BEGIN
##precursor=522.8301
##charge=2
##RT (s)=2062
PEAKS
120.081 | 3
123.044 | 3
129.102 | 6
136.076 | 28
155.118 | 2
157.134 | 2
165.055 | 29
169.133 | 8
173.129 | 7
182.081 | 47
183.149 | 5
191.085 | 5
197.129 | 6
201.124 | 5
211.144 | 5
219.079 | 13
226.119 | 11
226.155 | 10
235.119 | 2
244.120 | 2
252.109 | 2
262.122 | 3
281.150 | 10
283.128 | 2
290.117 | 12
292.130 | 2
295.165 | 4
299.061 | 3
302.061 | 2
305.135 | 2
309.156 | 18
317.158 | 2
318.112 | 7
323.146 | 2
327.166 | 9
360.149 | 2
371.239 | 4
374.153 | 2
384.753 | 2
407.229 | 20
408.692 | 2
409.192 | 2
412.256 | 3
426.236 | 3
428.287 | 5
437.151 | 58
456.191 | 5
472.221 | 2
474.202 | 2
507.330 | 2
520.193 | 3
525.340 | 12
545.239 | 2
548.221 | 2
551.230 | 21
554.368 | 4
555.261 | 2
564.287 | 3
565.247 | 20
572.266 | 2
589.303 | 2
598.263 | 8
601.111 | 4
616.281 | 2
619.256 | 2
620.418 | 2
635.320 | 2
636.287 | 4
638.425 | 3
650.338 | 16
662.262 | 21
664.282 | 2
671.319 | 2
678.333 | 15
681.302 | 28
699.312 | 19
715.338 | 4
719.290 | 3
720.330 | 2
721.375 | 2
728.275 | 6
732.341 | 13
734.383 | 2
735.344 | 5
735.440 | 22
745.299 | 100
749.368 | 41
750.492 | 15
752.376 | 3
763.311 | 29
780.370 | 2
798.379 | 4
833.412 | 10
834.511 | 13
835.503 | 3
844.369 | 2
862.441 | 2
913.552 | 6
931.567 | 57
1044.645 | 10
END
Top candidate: LPVSKIPKY
ID confidence: 99%
Mods: none
Elemental formula: C51H85N11O12
Mass error: +7.4 ppm
Bonds covered: 6 of 8
Protein match: Nuclear protein MDM1 (MDM1, Q8TC05)
Protein positions: 613-621
Organism: Homo sapiens
Fragment matches:
136.08	imm. Y
182.08	y1
183.15	a2
211.14	b2
407.23	y3
412.26	internal-PVSK
428.29	internal-VSKI
507.33	b5-H2O
525.34	b5
620.42	b6-H2O
638.43	b6
735.44	y6
834.51	y7
913.55	y8-H2O
931.57	y8
1044.65	precursor

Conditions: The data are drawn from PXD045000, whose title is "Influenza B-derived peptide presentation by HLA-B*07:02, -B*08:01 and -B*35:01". Material from Homo sapiens was analysed. Conditions of this sample: strain: C1R.B*35:01; material: B-lymphoblastoid cells; genotype: transfected with HLA-B*35:01; treatment: uninfected; extract: HLA class I peptides immunopurified with W6/32 antibody; fraction: pool 5. Which protease was used? None; the peptides were measured undigested. Measured on Q Exactive.